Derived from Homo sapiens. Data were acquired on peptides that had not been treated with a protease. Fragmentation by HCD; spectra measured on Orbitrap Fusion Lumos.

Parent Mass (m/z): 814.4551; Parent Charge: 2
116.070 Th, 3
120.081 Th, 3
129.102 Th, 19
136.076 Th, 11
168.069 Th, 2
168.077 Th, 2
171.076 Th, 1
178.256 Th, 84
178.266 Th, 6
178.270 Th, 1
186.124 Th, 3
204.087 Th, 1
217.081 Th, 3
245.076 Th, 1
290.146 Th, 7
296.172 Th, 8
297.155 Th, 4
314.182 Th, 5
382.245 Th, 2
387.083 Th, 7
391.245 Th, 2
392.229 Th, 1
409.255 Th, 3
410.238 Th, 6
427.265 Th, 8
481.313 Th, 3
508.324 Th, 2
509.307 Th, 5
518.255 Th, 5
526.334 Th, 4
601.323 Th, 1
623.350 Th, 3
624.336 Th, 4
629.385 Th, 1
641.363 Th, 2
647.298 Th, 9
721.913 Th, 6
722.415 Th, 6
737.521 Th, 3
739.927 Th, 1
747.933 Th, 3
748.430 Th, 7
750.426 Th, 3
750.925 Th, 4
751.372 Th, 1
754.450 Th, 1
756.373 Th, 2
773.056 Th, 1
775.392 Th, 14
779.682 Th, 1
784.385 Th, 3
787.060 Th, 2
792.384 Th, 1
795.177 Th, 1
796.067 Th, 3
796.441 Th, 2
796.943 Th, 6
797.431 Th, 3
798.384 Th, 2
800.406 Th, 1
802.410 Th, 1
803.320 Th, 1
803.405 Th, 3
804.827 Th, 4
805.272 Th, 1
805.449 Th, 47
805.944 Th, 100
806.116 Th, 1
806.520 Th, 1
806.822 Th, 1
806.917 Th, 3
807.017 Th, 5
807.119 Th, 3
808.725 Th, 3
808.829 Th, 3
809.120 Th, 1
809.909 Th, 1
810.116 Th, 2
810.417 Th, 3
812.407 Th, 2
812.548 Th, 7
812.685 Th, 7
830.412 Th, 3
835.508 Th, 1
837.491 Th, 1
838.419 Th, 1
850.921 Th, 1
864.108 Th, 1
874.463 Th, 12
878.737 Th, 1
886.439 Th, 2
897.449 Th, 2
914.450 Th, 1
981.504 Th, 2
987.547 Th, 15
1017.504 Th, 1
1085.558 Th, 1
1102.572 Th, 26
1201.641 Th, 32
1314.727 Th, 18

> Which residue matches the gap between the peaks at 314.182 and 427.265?
The peaks are 113.083 apart, matching leucine or isoleucine (L/I) with residue mass 113.084.

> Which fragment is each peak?
290.146 y2; 518.255 y4; 647.298 y5; 775.392 y6; 874.463 y7; 987.547 y8; 1102.572 y9; 1201.641 y10; 601.323 y10++; 1314.727 y11; 721.913 y12++; 750.426 y13++; 314.182 b3; 427.265 b4; 526.334 b5; 641.363 b6; 754.450 b7; 747.933 b13++; 168.077 b2-H2O; 296.172 b3-H2O; 297.155 b3-NH3; 409.255 b4-H2O; 410.238 b4-NH3; 508.324 b5-H2O; 509.307 b5-NH3; 623.350 b6-H2O; 624.336 b6-NH3; 835.508 b8-H2O; 805.449 precursor-H2O++; 805.944 precursor-NH3++; 186.124 int GK; 722.415 y12++ 13C; 750.925 y13++ 13C

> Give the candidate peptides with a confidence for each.
QGKIVDLVKELDRD (confidence 99%)

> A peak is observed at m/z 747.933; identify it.
The ion observed at m/z 747.933 is b13++. It represents the first 13 residues (QGKIVDLVKELDR), charge 2+.

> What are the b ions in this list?
b3, b4, b5, b6, b7 and b13.